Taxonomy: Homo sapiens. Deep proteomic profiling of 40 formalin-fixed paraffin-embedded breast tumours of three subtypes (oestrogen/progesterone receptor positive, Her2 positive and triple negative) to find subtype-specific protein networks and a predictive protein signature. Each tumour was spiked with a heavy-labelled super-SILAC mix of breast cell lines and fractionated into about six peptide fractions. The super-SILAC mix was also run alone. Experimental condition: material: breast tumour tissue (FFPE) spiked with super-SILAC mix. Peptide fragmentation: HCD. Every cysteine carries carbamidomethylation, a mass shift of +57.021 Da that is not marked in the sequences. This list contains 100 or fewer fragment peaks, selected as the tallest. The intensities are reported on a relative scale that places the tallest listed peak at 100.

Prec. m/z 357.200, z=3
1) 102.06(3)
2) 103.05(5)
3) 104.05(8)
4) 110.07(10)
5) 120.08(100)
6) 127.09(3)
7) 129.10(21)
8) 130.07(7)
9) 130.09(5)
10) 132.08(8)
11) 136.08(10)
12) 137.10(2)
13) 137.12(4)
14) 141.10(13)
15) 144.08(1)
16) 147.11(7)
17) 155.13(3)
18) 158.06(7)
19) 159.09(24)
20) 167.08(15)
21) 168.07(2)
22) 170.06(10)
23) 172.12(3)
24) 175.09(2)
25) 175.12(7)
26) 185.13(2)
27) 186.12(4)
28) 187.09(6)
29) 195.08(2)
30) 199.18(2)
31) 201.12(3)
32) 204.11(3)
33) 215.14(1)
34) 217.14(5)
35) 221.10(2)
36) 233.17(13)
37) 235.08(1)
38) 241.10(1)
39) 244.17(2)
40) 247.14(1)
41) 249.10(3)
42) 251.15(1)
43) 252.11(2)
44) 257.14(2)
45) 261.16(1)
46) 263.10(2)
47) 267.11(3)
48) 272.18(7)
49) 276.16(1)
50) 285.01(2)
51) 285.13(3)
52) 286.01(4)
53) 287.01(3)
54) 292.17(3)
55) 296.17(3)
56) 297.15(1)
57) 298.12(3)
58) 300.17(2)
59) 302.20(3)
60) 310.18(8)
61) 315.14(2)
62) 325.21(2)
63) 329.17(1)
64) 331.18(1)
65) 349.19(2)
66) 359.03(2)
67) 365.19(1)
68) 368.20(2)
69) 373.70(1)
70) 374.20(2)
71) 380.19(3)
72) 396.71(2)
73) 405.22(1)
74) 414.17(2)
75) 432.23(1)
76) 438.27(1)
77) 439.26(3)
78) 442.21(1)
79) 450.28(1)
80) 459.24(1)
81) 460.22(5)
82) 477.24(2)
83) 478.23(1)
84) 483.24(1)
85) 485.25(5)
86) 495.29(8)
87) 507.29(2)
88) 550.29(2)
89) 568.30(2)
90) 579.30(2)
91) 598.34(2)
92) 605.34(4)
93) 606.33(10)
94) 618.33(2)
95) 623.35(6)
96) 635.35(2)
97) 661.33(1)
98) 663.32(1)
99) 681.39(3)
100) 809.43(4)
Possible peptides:
* FLWQGKYK (confidence 0.99)
Bonds covered: 6 of 7 | Observed mass: 1068.578 Da | Order not fixed by the main ion series: F1-L2
Interpreted peaks: immonium F = 120.08, y1-H2O = 129.10, y1-NH3 = 130.09, immonium Y = 136.08, y1 = 147.11, immonium W = 159.09, internal-GK = 186.12, a2 = 233.17, b2 = 261.16, internal-LW-CO = 272.18, y2-H2O = 292.17, internal-LW = 300.17, y2 = 310.18, internal-WQ = 315.14, internal-GKY = 349.19, y6-NH3++ = 396.71, y6++ = 405.22, y3 = 438.27, internal-LWQG = 485.25, y4 = 495.29, y5-NH3 = 606.33, y5 = 623.35, y6 = 809.43